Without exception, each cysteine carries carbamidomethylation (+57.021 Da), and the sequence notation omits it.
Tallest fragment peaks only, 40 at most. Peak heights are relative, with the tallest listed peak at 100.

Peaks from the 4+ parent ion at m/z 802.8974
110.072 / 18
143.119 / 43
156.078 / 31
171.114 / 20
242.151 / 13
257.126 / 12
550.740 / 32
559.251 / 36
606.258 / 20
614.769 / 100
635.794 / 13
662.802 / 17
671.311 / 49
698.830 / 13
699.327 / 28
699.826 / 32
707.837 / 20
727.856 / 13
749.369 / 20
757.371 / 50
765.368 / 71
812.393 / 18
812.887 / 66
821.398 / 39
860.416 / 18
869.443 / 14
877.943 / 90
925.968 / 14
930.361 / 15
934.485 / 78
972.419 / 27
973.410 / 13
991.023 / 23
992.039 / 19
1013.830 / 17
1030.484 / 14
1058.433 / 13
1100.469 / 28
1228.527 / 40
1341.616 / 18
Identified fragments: imm. H 110.072, a(2) 143.119, y(1) 156.078, b(2) 171.114, int(QL) 242.151, int(QQ) 257.126, b(10)^2 550.740, b(11)-NH3^2 606.258, b(11)^2 614.769, b(12)-NH3^2 662.802, b(12)^2 671.311, y(11)-NH3^2 699.327, y(11)-NH3^2 M+1 699.826, y(11)^2 707.837, b(13)^2 727.856, y(12)^2 757.371, y(6) 765.368, y(13)-NH3^2 812.887, y(13)^2 821.398, y(14)^2 877.943, y(15)-NH3^2 925.968, y(15)^2 934.485, b(9) 972.419, y(16)^2 991.023, y(8) 1030.484, b(10) 1100.469, b(11) 1228.527, b(12) 1341.616
Peptide call: AVDGFHSEEQQLLLQVQQQHQPQQQQH
Confidence: probable, 90%
Share of listed intensity explained: 83%
Cleavages seen: 12 of 26
Protein match: Transcription initiation factor IIA subunit 1 (GTF2A1, P52655)
Protein positions: 55-81
Taxon: Homo sapiens

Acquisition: Sample: Homo sapiens. Fragmented by HCD.